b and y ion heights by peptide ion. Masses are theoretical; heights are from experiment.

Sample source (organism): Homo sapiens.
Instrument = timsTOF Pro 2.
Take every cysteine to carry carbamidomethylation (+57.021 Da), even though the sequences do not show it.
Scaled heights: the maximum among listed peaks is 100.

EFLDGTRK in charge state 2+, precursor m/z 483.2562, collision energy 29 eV
277.118; 22 b2
390.202; 35 b3
461.283; 71 y4
576.310; 43 y5
689.394; 100 y6
819.400; 35 b7
836.462; 20 y7

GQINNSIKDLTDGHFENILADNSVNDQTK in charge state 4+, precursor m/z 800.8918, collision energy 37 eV
605.289; 41 y5
704.357; 41 y6
791.389; 39 y7
905.432; 42 y8
942.448; 100 b17++
998.990; 65 b18++
1020.459; 92 y9
1055.532; 38 b19++
1091.496; 34 y10
1148.564; 73 b21++

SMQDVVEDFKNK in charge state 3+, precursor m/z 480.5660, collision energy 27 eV
389.251; 100 y3
536.319; 48 y4
547.280; 70 y9++
611.309; 95 y10++
651.346; 51 y5
660.302; 76 b6
676.829; 89 y11++
780.389; 52 y6
879.457; 59 y7
978.525; 48 y8

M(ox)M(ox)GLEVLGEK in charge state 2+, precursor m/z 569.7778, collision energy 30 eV
276.155; 88 y2
295.078; 100 b2
333.177; 38 y3
352.100; 67 b3
446.261; 46 y4
545.329; 90 y5
674.372; 84 y6
787.456; 87 y7
844.477; 99 y8
991.513; 68 y9

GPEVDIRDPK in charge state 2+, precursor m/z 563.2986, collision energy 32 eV
244.166; 33 y2
284.124; 68 b3
515.294; 22 y4
628.378; 27 y5
743.405; 32 y6
767.405; 19 b7
842.473; 41 y7
882.432; 100 b8
971.516; 13 y8

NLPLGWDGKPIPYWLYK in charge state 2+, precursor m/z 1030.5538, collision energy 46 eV
423.260; 62 y3
609.340; 45 y4
681.372; 84 b6
796.399; 56 b7
869.456; 100 y6
981.515; 16 b9
1079.592; 52 y8
1191.652; 98 b11
1264.709; 51 y10

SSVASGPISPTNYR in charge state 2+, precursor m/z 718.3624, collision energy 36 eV
274.140; 29 b3
432.209; 39 b5
489.230; 37 b6
650.326; 100 y5
737.358; 33 y6
850.442; 64 y7
947.495; 45 y8
1004.516; 41 y9
1091.548; 9 y10
1162.585; 30 y11
1261.654; 23 y12

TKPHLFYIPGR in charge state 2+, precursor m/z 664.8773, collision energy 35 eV
327.203; 64 b3
329.193; 65 y3
464.262; 37 b4
577.346; 60 b5
605.341; 51 y5
752.409; 57 y6
865.493; 100 y7
887.477; 41 b7
1000.561; 45 b8
1002.552; 46 y8
1099.605; 63 y9

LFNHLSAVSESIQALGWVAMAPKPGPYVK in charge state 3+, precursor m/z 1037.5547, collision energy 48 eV
485.261; 57 b9++
579.821; 98 y11++
625.346; 62 b5
629.355; 60 y12++
649.841; 72 b12++
660.372; 59 y6
712.378; 42 b6
713.870; 68 b13++
749.388; 44 b14++
783.415; 86 b7
805.930; 75 b15++
882.483; 53 b8
885.519; 53 y8
927.481; 50 b17++
1012.534; 41 b19++
1087.597; 56 y10
1098.558; 49 b10
1158.634; 53 y11
1164.625; 83 y22++
1185.590; 47 b11
1443.782; 48 y13
1500.803; 31 y14
1613.887; 100 y15